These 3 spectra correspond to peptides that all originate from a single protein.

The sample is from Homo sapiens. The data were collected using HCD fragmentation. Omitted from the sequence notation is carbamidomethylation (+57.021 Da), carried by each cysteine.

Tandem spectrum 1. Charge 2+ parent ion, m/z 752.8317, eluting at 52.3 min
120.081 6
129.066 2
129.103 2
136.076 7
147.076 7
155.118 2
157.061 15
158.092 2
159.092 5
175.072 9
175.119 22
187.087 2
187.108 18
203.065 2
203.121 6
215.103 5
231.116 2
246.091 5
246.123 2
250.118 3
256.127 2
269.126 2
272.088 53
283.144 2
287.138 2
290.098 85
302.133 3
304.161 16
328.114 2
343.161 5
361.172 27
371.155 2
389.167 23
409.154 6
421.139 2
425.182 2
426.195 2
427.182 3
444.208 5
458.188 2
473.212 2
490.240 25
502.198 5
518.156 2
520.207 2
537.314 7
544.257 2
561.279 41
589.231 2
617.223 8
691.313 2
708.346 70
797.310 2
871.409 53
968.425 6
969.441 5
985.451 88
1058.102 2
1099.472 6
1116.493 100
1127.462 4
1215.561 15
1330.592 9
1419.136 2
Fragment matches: {"175.119": "y1", "304.161": "y2", "490.240": "y3", "561.279": "y4", "708.346": "y5", "871.409": "y6", "985.451": "y7", "1116.493": "y8", "1215.561": "y9", "1330.592": "y10", "175.072": "b2", "290.098": "b3", "389.167": "b4", "520.207": "b5", "797.310": "b7", "158.092": "y1-17", "287.138": "y2-17", "473.212": "y3-17", "544.257": "y4-17", "691.313": "y5-17", "968.425": "y7-17", "1099.472": "y8-17", "157.061": "b2-18", "272.088": "b3-18", "371.155": "b4-18", "502.198": "b5-18", "617.223": "b6-17", "147.076": "a2", "361.172": "a4", "187.108": "internal-DV-28", "203.065": "internal-SD", "203.121": "internal-VM-28", "215.103": "internal-DV", "231.116": "internal-VM", "246.091": "internal-MN", "302.133": "internal-SDV", "409.154": "internal-MNY", "425.182": "internal-NYF", "120.081": "imm(F)", "136.076": "imm(Y)", "159.092": "imm(W)"}
Call: SSDVMNYFAWER, 99%

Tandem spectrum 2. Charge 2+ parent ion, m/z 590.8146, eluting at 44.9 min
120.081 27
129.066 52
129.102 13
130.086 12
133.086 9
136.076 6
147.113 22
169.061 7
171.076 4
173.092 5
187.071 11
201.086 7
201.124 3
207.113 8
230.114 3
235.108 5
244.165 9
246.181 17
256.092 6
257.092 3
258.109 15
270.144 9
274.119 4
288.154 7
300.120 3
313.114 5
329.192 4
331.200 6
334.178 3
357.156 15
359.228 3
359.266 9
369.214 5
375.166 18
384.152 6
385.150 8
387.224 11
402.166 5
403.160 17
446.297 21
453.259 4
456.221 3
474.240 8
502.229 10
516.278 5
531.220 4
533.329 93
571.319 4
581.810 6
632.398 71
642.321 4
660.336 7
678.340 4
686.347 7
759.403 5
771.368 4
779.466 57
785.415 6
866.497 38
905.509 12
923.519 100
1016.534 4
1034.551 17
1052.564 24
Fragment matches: {"147.113": "y1", "246.181": "y2", "359.266": "y3", "446.297": "y4", "533.329": "y5", "632.398": "y6", "779.466": "y7", "866.497": "y8", "923.519": "y9", "1052.564": "y10", "129.066": "b2", "258.109": "b3", "402.166": "b5", "129.102": "y1-18", "130.086": "y1-17", "905.509": "y9-18", "453.259": "y9-18^2+", "1034.551": "y10-18", "384.152": "b5-18", "531.220": "b6-18", "230.114": "a3", "581.810": "p-18^2+", "169.061": "internal-EG-18", "173.092": "internal-AE-28", "187.071": "internal-EG", "201.086": "internal-AE", "201.124": "internal-SL", "207.113": "internal-SF-28", "235.108": "internal-SF", "270.144": "internal-SSL-18", "288.154": "internal-SSL", "334.178": "internal-SFV", "387.224": "internal-VSSL", "120.081": "imm(F)"}
Call: GAEGSFVSSLVK, 99%

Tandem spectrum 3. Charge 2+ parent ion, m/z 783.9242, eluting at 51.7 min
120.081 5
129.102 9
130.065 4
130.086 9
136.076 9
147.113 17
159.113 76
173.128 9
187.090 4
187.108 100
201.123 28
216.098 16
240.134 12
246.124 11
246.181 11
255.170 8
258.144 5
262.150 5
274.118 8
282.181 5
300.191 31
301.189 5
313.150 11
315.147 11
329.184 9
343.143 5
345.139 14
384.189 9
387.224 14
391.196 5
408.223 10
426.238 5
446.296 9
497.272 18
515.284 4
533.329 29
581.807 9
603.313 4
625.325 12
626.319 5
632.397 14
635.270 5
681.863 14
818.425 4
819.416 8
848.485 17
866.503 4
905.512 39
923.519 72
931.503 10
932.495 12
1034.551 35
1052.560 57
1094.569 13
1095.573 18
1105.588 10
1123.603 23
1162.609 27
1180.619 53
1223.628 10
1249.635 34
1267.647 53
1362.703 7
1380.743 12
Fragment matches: {"147.113": "y1", "246.181": "y2", "446.296": "y4", "533.329": "y5", "632.397": "y6", "866.503": "y8", "923.519": "y9", "1052.560": "y10", "1123.603": "y11", "1180.619": "y12", "1267.647": "y13", "1380.743": "y14", "187.108": "b2", "300.191": "b3", "387.224": "b4", "515.284": "b6", "129.102": "y1-18", "130.086": "y1-17", "848.485": "y8-18", "905.512": "y9-18", "1034.551": "y10-18", "1105.588": "y11-18", "1162.609": "y12-18", "581.807": "y12-18^2+", "1249.635": "y13-18", "625.325": "y13-18^2+", "681.863": "y14-18^2+", "282.181": "b3-18", "426.238": "b5-18", "497.272": "b6-18", "626.319": "b7-18", "159.113": "a2", "173.128": "internal-LS-28", "201.123": "internal-LS", "216.098": "internal-SGA", "240.134": "internal-LSG-18", "258.144": "internal-LSG", "329.184": "internal-LSGA", "345.139": "internal-SGAE", "391.196": "internal-GSFV", "120.081": "imm(F)"}
Call: SVLSGAEGSFVSSLVK, 99%

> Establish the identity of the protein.
Regenerating islet-derived protein 3-alpha (REG3A, Q06141).

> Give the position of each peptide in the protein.
SVLSGAEGSFVSSLVK (78-93), GAEGSFVSSLVK (82-93), SSDVMNYFAWER (124-135).

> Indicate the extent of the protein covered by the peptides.
They cover 28 of 175 residues (16%).